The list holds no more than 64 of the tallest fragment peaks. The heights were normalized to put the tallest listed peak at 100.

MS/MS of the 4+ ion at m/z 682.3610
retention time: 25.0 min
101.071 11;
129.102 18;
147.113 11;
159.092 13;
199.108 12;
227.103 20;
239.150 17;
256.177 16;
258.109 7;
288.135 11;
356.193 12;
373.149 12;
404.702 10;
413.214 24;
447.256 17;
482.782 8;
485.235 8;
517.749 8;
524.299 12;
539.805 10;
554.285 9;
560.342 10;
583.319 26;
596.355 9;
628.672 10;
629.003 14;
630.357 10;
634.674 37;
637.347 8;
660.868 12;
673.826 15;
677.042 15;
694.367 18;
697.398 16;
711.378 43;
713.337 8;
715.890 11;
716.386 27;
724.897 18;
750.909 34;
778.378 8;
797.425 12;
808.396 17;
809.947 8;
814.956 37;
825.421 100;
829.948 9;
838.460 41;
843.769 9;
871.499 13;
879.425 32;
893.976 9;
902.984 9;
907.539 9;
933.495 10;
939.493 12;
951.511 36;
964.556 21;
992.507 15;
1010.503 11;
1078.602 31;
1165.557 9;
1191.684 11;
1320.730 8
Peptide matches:
1) VRPTEQNPEGGIQEINGPIHISNVK [very high, 99%]
Mass error: +0.1 ppm; Intensity explained: 68%; Cleavages seen: 18 of 24; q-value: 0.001; Protein match: Large ribosomal subunit protein uL24 (rplX, B2UQM2); Organism: Akkermansia muciniphila; Precursor neutral mass: 2725.415 Da
Peak labels:
101.071,imm. Q
129.102,y1-H2O+
147.113,y1+
199.108,int. PT
227.103,int. PE
239.150,b2-NH3+
256.177,b2+
258.109,int. EQ
356.193,b6++
404.702,b7-NH3++
413.214,b7++
447.256,y4+
482.782,y9++
485.235,int. QEIN
517.749,b9-NH3++
539.805,y10++
560.342,y5+
583.319,b5+
634.674,y18+++
660.868,y12++
697.398,y6+
711.378,b6+
715.890,y13-H2O++
716.386,y13-NH3++
724.897,y13++
797.425,a7+
808.396,b7-NH3+
809.947,y15++
825.421,b7+
829.948,y16-NH3++
838.460,y16++
893.976,y17-H2O++
902.984,y17++
907.539,y8+
951.511,y18++
964.556,y9+
1078.602,y10+
1165.557,b11+
1191.684,y11+
1320.730,y12+

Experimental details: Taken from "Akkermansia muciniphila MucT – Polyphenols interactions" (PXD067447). Organism of origin: Akkermansia muciniphila ATCC BAA-835. Conditions of this sample: strain: MucT (ATCC BAA-835); material: cells; medium: basal medium; treatment: vehicle control; time: 12 h. Digestion: trypsin. These are HCD spectra acquired on Orbitrap Exploris 480.